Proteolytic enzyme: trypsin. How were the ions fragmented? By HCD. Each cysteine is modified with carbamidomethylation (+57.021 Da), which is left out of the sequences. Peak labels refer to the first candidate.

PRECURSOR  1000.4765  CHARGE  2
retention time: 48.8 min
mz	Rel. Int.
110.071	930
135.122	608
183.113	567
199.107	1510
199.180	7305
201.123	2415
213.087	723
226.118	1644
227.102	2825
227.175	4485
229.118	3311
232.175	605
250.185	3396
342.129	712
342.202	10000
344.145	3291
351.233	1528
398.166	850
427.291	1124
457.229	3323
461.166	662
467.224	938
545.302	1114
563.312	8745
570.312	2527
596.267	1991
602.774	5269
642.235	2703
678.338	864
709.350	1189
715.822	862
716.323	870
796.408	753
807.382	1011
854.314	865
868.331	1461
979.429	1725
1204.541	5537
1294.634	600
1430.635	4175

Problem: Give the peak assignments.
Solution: 135.122 = y1-18, 199.107 = internal-TP, 199.180 = a2, 201.123 = internal-LD-28, 213.087 = internal-DP, 226.118 = internal-PQ, 227.102 = internal-PE, 227.175 = b2, 229.118 = internal-LD, 232.175 = y2-18, 250.185 = y2, 342.129 = internal-DPE, 342.202 = b3, 344.145 = internal-DLD, 351.233 = y3, 398.166 = internal-PQGD, 457.229 = internal-LDLD, 545.302 = y5-18, 563.312 = y5, 570.312 = b5, 602.774 = y11^2, 642.235 = internal-PQGDED, 678.338 = y6, 715.822 = y13^2, 716.323 = y13^2 M+1, 796.408 = b7, 807.382 = y7, 979.429 = y9, 1204.541 = y11, 1430.635 = y13

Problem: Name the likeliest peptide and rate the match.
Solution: LLDLDPEPQGDEDPDTPK[+6.0201]
Match probability: 99%

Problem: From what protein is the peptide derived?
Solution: Cathelicidin antimicrobial peptide (Camp, P51437), residues 55 to 72; number of other genes with the same peptide: 1.

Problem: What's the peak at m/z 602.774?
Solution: m/z 602.774 corresponds to y11^2, i.e. the last 11 residues (PQGDEDPDTPK), charge 2+.

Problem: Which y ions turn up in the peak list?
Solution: y2, y3, y5, y6, y7, y9, y11 and y13.